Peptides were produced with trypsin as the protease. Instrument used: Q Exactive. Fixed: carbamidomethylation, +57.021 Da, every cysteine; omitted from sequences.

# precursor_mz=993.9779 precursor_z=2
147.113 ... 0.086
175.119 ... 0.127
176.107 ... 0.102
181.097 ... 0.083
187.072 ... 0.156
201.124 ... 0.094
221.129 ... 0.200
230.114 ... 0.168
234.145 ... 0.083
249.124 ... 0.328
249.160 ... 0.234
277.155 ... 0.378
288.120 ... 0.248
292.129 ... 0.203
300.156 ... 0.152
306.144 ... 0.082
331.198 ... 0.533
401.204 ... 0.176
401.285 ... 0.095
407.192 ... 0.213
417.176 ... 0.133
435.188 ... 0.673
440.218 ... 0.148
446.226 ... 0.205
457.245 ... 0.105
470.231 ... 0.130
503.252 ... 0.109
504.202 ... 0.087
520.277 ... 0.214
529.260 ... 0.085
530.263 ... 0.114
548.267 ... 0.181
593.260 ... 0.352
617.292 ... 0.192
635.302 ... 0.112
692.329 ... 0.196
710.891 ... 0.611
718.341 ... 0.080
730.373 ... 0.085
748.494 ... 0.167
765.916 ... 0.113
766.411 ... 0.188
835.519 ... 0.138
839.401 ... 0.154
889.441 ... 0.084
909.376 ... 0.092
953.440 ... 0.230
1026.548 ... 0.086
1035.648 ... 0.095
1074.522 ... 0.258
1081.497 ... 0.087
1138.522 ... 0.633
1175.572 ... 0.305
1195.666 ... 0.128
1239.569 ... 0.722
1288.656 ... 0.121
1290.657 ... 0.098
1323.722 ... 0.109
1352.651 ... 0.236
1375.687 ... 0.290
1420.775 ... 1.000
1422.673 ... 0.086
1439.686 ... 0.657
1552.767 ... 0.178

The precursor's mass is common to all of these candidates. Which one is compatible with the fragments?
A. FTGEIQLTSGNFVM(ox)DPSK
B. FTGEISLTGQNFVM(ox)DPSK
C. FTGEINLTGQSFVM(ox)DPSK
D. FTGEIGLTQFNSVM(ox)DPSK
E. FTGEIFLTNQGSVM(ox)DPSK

Answer: B, FTGEISLTGQNFVM(ox)DPSK.

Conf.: near certain, 99%
Ion assignments:
y1	147.113
y2	234.145
y3	331.198
y4	446.226
y5	593.260
y6	692.329
y7	839.401
y8	953.440
y9	1081.497
y10	1138.522
y11	1239.569
y12	1352.651
y13	1439.686
y14	1552.767
b2	249.124
b3	306.144
b4	435.188
b5	548.267
b6	635.302
y5-CH4SO	529.260
y8-CH4SO	889.441
y10-CH4SO	1074.522
y11-CH4SO	1175.572
y12-CH4SO	1288.656
y13-CH4SO	1375.687
b4-H2O	417.176
b5-H2O	530.263
b6-H2O	617.292
b7-H2O	730.373
a2	221.129
a4	407.192
a5	520.277
internal GE	187.072
internal IS	201.124
internal TGE	288.120
internal GEI	300.156
internal TGEI	401.204
Probably co-isolated: LYYQPGACSLSPHIILR, charge 2, m/z 994.53; its peaks: y1 175.119, b2 277.155, y3 401.285, b3 440.218, y6 748.494, y7 835.519, y10 1195.666, y12 1323.722, y13 1420.775